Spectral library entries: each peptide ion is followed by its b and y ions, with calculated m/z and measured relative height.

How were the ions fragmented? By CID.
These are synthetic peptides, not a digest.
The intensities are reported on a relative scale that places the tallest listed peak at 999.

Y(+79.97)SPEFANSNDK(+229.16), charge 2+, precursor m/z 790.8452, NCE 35
- 625.8144 [999] = y9^2
- 1024.5261 [230] = y7
- 877.4577 [210] = y6
- 806.4205 [200] = y5
- 692.3776 [140] = y4
- 775.2698 [120] = b6
- 704.2327 [100] = b5
- 376.2757 [80] = y1
- 557.1643 [80] = b4
- 889.3128 [60] = b7
- 605.3456 [50] = y3
- 491.3027 [40] = y2
- 669.3304 [30] = y10^2
- 1205.4147 [30] = b10
- 512.7667 [20] = y7^2
- 976.3448 [20] = b8
- 1090.3877 [10] = b9
- 1153.5687 [10] = y8

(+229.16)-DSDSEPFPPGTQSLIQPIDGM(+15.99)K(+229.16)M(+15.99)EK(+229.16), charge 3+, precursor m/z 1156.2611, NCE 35
- 1007.4519 [999] = b7
- 1230.6658 [726] = y18^2
- 763.3307 [454] = b5
- 1352.7263 [454] = y20^2
- 607.3379 [363] = y6^2
- 1460.7637 [363] = y22^2
- 547.2561 [318] = b3
- 1538.8323 [318] = y9
- 769.9197 [136] = y9^2
- 1104.5046 [136] = b8
- 1213.6685 [136] = y6
- 1561.7931 [136] = y24^2
- 1800.8854 [136] = b15
- 1928.9438 [136] = b16
- 634.2881 [91] = b4
- 990.5491 [91] = y13^2
- 1105.1023 [91] = y15^2
- 1487.6852 [91] = b12
- 1546.2539 [91] = b24^2
- 1666.8909 [91] = y10
- 1687.8013 [91] = b14
- 376.2757 [45] = y1
- 505.3183 [45] = y2
- 833.9490 [45] = y10^2
- 860.3835 [45] = b6
- 1009.6116 [45] = y4
- 1054.5784 [45] = y14^2
- 1133.6130 [45] = y16^2
- 1258.5789 [45] = b10
- 1328.6954 [45] = y7
- 1359.6266 [45] = b11
- 1779.9749 [45] = y11

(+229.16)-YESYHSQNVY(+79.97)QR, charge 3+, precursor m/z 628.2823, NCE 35
- 619.7856 [999] = b8^2
- 772.3715 [849] = b4
- 609.3082 [749] = b3
- 759.3185 [500] = y5
- 974.4091 [490] = y7
- 455.2188 [470] = b5^2
- 498.7349 [470] = b6^2
- 546.2072 [440] = y3
- 669.3198 [330] = b9^2
- 562.7642 [320] = b7^2
- 556.2377 [270] = y8^2
- 645.2756 [210] = y4
- 909.4304 [190] = b5
- 522.2761 [180] = b2
- 854.8640 [150] = b11^2
- 790.8347 [120] = b10^2
- 681.2853 [100] = y10^2
- 487.7082 [80] = y7^2
- 745.8066 [70] = y11^2
- 303.1775 [60] = y2
- 273.6072 [40] = y3^2
- 996.4624 [40] = b6
- 393.2336 [30] = b1
- 637.7693 [30] = y9^2
- 887.3771 [30] = y6
- 444.1922 [20] = y6^2
- 323.1414 [10] = y4^2
- 380.1629 [10] = y5^2
- 1111.4680 [10] = y8

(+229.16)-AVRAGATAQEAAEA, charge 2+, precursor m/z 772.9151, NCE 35
- 728.3913 [999] = b13^2
- 663.8700 [609] = b12^2
- 628.3514 [490] = b11^2
- 592.8329 [390] = b10^2
- 528.3116 [70] = b9^2
- 755.4725 [60] = b6
- 1184.6584 [50] = b10
- 627.4139 [40] = b4
- 1055.6160 [40] = b9
- 684.4354 [30] = b5
- 927.5573 [30] = b8
- 1255.6956 [30] = b11
- 1326.7328 [30] = b12
- 301.2073 [20] = b1
- 856.5202 [20] = b7
- 1244.6229 [20] = y13

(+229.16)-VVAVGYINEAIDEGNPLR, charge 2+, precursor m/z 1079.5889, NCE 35
- 685.3628 [999] = y6
- 1560.7653 [839] = y14
- 1473.8151 [759] = b12
- 499.2987 [699] = y4
- 598.4125 [639] = b4
- 818.4974 [500] = b6
- 428.3070 [460] = b2
- 984.5109 [450] = y9
- 655.4340 [410] = b5
- 931.5814 [390] = b7
- 556.3202 [370] = y5
- 1730.8708 [350] = y16
- 1659.8792 [340] = b14
- 1227.5964 [330] = y11
- 1174.6670 [320] = b9
- 1340.6804 [320] = y12
- 800.3897 [290] = y7
- 1829.9392 [290] = y17
- 329.2386 [210] = b1
- 1503.7438 [190] = y13
- 1045.6244 [180] = b8
- 1358.7881 [160] = b11
- 1245.7041 [150] = b10
- 1602.8577 [150] = b13
- 913.4738 [120] = y8
- 1113.5535 [120] = y10
- 1773.9220 [100] = b15
- 1984.0588 [80] = b17
- 385.2558 [70] = y3
- 915.4733 [70] = y17^2
- 557.2804 [60] = y10^2
- 865.9390 [20] = y16^2
- 780.8863 [10] = y14^2

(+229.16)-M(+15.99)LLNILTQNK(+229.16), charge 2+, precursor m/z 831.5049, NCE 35
- 719.4249 [999] = y4
- 1059.6360 [989] = y7
- 490.3187 [619] = y2
- 1172.7201 [599] = y8
- 943.5848 [470] = b6
- 618.3773 [450] = y3
- 1285.8041 [450] = y9
- 945.5930 [430] = y6
- 717.4167 [350] = b4
- 603.3737 [310] = b3
- 376.2757 [290] = y1
- 1286.7340 [270] = b9
- 377.2056 [250] = b1
- 1044.6324 [150] = b7
- 832.5090 [130] = y5
- 473.3002 [60] = y6^2
- 643.4057 [10] = y9^2

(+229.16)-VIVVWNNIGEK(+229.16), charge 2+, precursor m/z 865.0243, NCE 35
- 1089.5890 [999] = y7
- 541.3911 [889] = b3
- 640.4595 [849] = b4
- 442.3227 [609] = b2
- 1188.6575 [609] = y8
- 562.3398 [470] = y3
- 903.5097 [460] = y6
- 1287.7258 [410] = y9
- 329.2386 [400] = b1
- 1400.8099 [370] = y10
- 789.4668 [290] = y5
- 376.2757 [280] = y1
- 826.5388 [260] = b5
- 1167.7087 [210] = b8
- 675.4238 [180] = y4
- 940.5817 [180] = b6
- 1353.7728 [160] = b10
- 1054.6246 [150] = b7
- 505.3183 [80] = y2
- 1224.7302 [50] = b9
- 700.9086 [10] = y10^2

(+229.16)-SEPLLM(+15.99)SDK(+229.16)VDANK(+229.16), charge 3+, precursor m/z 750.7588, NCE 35
- 566.8582 [999] = y6^2
- 845.4603 [666] = b11^2
- 561.3558 [555] = y3
- 903.0158 [333] = y12^2
- 446.2448 [222] = b2
- 1118.5601 [222] = b8
- 676.3827 [111] = y4
- 787.9468 [111] = b10^2

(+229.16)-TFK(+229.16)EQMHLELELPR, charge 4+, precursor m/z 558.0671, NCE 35
- 612.3466 [999] = b6^2
- 454.2531 [609] = b7^3
- 534.9620 [539] = b9^3
- 680.8760 [509] = b7^2
- 756.4250 [410] = y6
- 627.3824 [330] = y5
- 546.8263 [280] = b5^2
- 615.6709 [210] = b11^3
- 869.5091 [190] = y7
- 514.2984 [180] = y4
- 482.7970 [150] = b4^2
- 491.9478 [150] = b8^3
- 385.2558 [120] = y3
- 572.6567 [120] = b10^3
- 503.7876 [90] = y8^2
- 653.3655 [50] = b12^3
- 272.1717 [40] = y2
- 633.3372 [40] = y10^2
- 418.2757 [30] = b3^2
- 435.2582 [30] = y7^2
- 737.4180 [30] = b8^2
- 801.9393 [30] = b9^2
- 175.1190 [20] = y1
- 314.1949 [20] = y5^2
- 478.2863 [20] = b2
- 584.6607 [20] = y12^3
- 685.7165 [20] = b13^3
- 923.0027 [20] = b11^2
- 331.2179 [10] = b1
- 378.7162 [10] = y6^2
- 1006.5680 [10] = y8

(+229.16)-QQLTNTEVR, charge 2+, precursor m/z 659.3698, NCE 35
- 1044.5522 [999] = b7
- 960.5109 [509] = y8
- 486.2874 [500] = b2
- 1143.6207 [480] = b8
- 599.3714 [470] = b3
- 274.1874 [450] = y2
- 358.2288 [430] = b1
- 832.4523 [360] = y7
- 719.3682 [350] = y6
- 700.4191 [330] = b4
- 814.4620 [320] = b5
- 915.5097 [170] = b6
- 618.3206 [130] = y5
- 504.2776 [100] = y4
- 403.2299 [40] = y3